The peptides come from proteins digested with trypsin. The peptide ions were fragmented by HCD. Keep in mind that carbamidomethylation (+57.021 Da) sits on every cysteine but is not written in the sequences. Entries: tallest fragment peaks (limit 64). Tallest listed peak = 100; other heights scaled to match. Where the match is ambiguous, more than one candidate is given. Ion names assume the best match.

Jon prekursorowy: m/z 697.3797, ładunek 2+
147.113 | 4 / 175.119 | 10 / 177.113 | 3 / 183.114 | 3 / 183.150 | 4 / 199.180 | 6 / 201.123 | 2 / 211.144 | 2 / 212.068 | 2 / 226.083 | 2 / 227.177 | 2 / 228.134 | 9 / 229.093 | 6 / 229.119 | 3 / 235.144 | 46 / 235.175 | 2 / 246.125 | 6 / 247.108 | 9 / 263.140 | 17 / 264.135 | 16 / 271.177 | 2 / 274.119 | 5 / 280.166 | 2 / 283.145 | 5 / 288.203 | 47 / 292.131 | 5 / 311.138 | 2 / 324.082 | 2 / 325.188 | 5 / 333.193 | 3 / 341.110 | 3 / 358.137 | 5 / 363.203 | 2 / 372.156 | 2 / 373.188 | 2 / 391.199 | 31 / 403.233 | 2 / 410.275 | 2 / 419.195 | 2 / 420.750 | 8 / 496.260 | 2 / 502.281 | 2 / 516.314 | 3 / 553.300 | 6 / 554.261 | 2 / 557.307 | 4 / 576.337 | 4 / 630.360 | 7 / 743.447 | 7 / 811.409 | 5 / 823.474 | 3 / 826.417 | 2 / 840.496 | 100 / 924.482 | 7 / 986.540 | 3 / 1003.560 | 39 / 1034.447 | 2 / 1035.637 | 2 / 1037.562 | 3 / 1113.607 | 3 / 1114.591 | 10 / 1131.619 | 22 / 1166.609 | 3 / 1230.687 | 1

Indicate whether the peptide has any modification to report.
No modification to report.

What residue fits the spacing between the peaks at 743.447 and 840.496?
The gap comes to 97.049. The residue that fits is proline (P), residue mass 97.053.

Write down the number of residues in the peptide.
11 residues long.

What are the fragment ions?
{"175.119": "y1 +R", "288.203": "y2 +I", "403.233": "y3 +D", "516.314": "y4 +I", "630.360": "y5 +N", "743.447": "y6 +L", "840.496": "y7 +P", "420.750": "y7++", "1003.560": "y8 +Y", "502.281": "y8++", "1131.619": "y9 +Q", "1230.687": "y10 +V", "263.140": "b2 +YV", "391.199": "b3 +Q", "554.261": "b4 +Y", "271.177": "y2-NH3", "823.474": "y7-NH3", "986.540": "y8-NH3", "1113.607": "y9-H2O", "1114.591": "y9-NH3", "557.307": "y9-H2O++", "373.188": "b3-H2O", "235.144": "a2", "363.203": "a3", "183.150": "int PL-CO", "201.123": "int ID-CO", "211.144": "int PL", "228.134": "int VQ", "229.119": "int ID", "264.135": "int QY-CO", "292.131": "int QY", "325.188": "int PLN", "553.300": "int PLNID"}

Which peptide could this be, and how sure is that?
YVQYPLNIDIR
Match confidence: 0.99

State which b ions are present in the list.
b2, b3 and b4.

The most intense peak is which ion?
The ion y7 accounts for m/z 840.496: the last 7 residues (PLNIDIR), charge 1+.

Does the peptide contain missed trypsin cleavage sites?
None present.

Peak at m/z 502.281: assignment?
The annotation at m/z 502.281 is y8++, which stands for the last 8 residues (YPLNIDIR), charge 2+.